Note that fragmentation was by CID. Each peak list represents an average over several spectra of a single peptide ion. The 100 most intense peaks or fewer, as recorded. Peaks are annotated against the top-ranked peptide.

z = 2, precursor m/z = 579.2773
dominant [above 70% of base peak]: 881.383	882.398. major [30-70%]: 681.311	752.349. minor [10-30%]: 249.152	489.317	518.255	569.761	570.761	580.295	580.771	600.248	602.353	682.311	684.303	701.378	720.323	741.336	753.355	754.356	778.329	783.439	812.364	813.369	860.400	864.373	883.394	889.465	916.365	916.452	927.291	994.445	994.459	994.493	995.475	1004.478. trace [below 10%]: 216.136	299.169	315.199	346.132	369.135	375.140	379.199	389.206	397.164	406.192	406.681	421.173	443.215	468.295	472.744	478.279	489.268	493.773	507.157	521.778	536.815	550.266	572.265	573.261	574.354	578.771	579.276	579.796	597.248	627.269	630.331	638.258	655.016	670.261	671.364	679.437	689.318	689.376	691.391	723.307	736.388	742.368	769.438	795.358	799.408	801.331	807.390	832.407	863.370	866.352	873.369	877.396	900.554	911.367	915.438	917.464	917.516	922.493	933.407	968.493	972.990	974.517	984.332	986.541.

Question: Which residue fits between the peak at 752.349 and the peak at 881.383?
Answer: gap=129.034; residue=glutamate (E); residue mass=129.043

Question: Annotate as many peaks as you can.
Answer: 389.206 y3, 518.255 y4, 681.311 y5, 752.349 y6, 881.383 y7, 994.493 y8, 406.192 b3, 863.370 y7-H2O, 864.373 y7-NH3, 249.152 a2, 570.761 precursor-NH3²⁺, 579.276 precursor²⁺, 682.311 y5 13C, 753.355 y6 13C, 882.398 y7 13C, 883.394 y7 13C2

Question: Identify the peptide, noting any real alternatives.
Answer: YLEAYEVDR - 99%